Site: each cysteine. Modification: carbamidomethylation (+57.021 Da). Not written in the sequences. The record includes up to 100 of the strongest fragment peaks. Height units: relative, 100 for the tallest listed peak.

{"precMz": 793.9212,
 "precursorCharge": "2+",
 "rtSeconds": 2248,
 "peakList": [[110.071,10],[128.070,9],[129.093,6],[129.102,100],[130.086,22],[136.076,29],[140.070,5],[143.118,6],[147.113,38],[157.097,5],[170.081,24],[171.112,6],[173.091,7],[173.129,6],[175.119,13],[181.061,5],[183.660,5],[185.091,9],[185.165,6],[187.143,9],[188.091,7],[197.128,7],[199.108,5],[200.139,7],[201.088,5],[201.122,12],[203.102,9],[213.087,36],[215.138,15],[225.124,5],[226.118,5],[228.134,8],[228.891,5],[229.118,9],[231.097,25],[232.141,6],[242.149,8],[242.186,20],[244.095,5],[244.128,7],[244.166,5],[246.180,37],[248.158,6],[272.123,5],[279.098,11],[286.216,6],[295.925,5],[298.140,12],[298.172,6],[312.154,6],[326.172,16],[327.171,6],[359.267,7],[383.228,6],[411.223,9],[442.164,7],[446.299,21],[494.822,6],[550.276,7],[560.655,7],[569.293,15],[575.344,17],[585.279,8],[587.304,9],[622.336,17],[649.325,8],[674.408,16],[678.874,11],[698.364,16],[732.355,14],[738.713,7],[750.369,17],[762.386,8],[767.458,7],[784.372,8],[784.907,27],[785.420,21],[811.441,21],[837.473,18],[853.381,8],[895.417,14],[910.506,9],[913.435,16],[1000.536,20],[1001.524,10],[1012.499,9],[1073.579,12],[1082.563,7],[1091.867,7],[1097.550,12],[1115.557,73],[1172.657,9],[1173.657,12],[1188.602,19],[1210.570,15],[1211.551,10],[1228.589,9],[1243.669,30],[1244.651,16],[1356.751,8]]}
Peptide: ETLKDYYVESLVK
Certainty: firm, 99%
Next best: -
Mods: none; Elemental formula: C73H115N15O24; Mass error: +2.5 ppm; Share of listed intensity explained: 64%; Backbone bonds with an ion: 11 of 12; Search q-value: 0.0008; Protein's organism: Pseudoramibacter alactolyticus; Order not shown by the fragments: E1-T2
What each peak is: 147.113 y1; 246.180 y2; 359.267 y3; 446.299 y4; 575.344 y5; 674.408 y6; 837.473 y7; 1000.536 y8; 1115.557 y9; 1243.669 y10; 622.336 y10^2+; 1356.751 y11; 678.874 y11^2+; 231.097 b2; 587.304 b5; 750.369 b6; 913.435 b7; 1012.499 b8; 1228.589 b10; 129.102 y1-H2O; 130.086 y1-NH3; 1097.550 y9-H2O; 213.087 b2-H2O; 326.172 b3-H2O; 569.293 b5-H2O; 732.355 b6-H2O; 895.417 b7-H2O; 1210.570 b10-H2O; 1211.551 b10-NH3; 203.102 a2; 784.907 precursor-H2O^2+; 785.420 precursor-NH3^2+; 173.129 int(SL-CO); 187.143 int(TL-CO); 197.128 int(TL-H2O); 201.122 int(SL); 215.138 int(TL); 229.118 int(VE); 242.186 int(LK); 244.128 int(KD); 279.098 int(DY); 442.164 int(DYY); 136.076 Y immonium

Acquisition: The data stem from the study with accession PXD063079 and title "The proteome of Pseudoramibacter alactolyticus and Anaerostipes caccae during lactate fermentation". Species listed for the study: Anaerostipes caccae and Pseudoramibacter alactolyticus. Sample details: material: cells; time: mid-exponential phase. Proteins were proteolysed with trypsin. Instrument: Q Exactive; fragmentation: HCD.